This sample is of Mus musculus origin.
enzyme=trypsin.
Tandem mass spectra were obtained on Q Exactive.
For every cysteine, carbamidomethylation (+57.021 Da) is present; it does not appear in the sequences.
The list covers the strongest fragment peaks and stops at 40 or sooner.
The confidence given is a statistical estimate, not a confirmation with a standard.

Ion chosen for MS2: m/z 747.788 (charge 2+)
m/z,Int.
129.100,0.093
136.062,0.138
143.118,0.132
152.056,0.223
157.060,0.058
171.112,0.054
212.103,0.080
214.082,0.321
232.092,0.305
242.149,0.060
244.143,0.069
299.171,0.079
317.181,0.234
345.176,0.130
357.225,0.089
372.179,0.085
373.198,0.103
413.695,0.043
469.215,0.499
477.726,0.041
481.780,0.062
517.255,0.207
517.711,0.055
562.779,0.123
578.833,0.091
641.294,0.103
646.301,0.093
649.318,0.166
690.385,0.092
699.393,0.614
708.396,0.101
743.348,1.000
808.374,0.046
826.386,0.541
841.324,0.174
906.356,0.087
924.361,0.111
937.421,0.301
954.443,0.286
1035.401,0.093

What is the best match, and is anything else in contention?
1. SSGLQT(ph)PECLS(ph)R: 99%

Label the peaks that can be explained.
  157.060 b2-H2O
  214.082 b3-H2O
  232.092 b3
  244.143 y2-H3PO4
  299.171 internal GLQ
  317.181 a4
  345.176 b4
  357.225 y3-H3PO4
  372.179 y6-H3PO4(2+)
  517.255 y4-H3PO4
  646.301 y5-H3PO4
  743.348 y6-H3PO4
  841.324 y6
  924.361 y7-H3PO4

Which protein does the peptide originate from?
Forkhead box protein K1 (Foxk1, P42128), residues 417 to 428.